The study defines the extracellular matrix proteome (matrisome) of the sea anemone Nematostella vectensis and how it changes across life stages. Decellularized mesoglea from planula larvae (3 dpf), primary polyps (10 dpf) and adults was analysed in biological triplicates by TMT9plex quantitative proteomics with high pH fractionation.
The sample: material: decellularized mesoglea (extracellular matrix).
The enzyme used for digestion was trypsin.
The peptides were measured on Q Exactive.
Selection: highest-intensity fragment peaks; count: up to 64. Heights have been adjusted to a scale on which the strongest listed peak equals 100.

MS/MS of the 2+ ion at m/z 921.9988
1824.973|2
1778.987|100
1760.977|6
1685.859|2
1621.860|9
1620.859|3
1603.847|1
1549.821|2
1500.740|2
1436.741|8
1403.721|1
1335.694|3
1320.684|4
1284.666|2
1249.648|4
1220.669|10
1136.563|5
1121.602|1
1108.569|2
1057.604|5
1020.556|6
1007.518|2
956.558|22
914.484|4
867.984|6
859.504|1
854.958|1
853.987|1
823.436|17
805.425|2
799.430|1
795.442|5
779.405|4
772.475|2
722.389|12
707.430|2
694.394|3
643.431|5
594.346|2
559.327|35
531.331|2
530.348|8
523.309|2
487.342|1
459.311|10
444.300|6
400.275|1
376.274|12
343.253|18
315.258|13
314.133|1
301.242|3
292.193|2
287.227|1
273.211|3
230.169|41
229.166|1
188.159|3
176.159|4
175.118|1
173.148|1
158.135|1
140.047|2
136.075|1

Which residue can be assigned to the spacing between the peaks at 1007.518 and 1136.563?
The observed gap, 129.045, agrees with the residue mass of glutamate (E), 129.043.

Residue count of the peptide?
Length: 12 residues.

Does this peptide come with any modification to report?
Yes, the peptide carries a TMT 6/10/11-plex tag on the N-terminus, oxidation on M11 and a TMT 6/10/11-plex tag on K12.

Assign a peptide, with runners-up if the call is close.
(tmt)-ITDYTPSELAM(ox)K(tmt) 99%

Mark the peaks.
136.075: immonium Y; 230.169: intact tag; 314.133: int(PSE); 315.258: a1; 343.253: b1; 376.274: y1; 444.300: b2; 459.311: y2-CH4SO; 523.309: y2; 530.348: y3-CH4SO; 531.331: a3; 559.327: b3; 594.346: y3; 643.431: y4-CH4SO; 694.394: a4; 707.430: y4; 722.389: b4; 772.475: y5-CH4SO; 795.442: a5; 805.425: b5-H2O; 823.436: b5; 859.504: y6-CH4SO; 956.558: y7-CH4SO; 1007.518: b7; 1020.556: y7; 1057.604: y8-CH4SO; 1108.569: a8; 1121.602: y8; 1136.563: b8; 1220.669: y9-CH4SO; 1249.648: b9; 1284.666: y9; 1320.684: b10; 1335.694: y10-CH4SO; 1403.721: b11-CH4SO; 1436.741: y11-CH4SO; 1500.740: y11

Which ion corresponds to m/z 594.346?
That peak, m/z 594.346, is y3: the last 3 residues (AMK), charge 1+.

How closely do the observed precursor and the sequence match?
theoretical_mz=921.9998; error=-1.1 ppm.

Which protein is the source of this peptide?
Fructose-bisphosphate aldolase (NEMVEDRAFT_v1g244812, A7SF13), residues 152 to 163.

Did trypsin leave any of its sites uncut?
None.